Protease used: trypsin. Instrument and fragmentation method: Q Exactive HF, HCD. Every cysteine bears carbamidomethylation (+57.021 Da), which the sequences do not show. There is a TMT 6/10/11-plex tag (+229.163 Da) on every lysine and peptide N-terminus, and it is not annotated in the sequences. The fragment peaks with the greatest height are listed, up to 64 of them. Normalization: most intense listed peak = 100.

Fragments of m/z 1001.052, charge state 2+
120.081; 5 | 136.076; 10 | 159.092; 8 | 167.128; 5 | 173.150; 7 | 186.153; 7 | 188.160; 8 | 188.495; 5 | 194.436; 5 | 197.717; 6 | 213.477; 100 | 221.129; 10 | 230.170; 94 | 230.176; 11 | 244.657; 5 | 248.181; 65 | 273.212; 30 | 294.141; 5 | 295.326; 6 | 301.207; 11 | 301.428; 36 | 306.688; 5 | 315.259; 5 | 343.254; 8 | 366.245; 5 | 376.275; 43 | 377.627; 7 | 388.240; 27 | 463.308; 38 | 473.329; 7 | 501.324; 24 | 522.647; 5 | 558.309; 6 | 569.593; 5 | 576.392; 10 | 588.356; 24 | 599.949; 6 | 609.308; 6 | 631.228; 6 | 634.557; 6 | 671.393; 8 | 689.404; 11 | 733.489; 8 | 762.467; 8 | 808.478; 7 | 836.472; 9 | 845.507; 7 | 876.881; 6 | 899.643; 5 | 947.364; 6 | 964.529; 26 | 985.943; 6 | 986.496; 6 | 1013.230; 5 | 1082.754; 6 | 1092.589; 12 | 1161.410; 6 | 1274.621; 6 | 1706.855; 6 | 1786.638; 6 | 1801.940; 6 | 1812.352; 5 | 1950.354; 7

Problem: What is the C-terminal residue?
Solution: The residue is lysine (K).

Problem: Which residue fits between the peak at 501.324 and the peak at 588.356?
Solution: Spacing 87.032 -> serine (S), residue mass 87.032.

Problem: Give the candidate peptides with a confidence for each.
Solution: ASLSTFQQM(ox)WISK
Match probability: 98%

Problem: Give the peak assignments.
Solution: 120.081 (imm(F)) | 159.092 (imm(W)) | 230.170 (whole tag) | 273.212 (a(1)) | 301.207 (b(1)) | 376.275 (y(1)) | 388.240 (b(2)) | 463.308 (y(2)) | 473.329 (a(3)) | 501.324 (b(3)) | 576.392 (y(3)) | 588.356 (b(4)) | 671.393 (b(5)-H2O) | 689.404 (b(5)) | 762.467 (y(4)) | 808.478 (a(6)) | 836.472 (b(6)) | 845.507 (y(5)-CH4SO) | 964.529 (b(7)) | 1092.589 (b(8))

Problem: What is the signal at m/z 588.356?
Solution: The annotation at m/z 588.356 is b(4), which stands for the first 4 residues (ASLS), charge 1+.

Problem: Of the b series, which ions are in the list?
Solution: b1, b2, b3, b4, b5, b6, b7 and b8.

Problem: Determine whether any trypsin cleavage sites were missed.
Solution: It has none.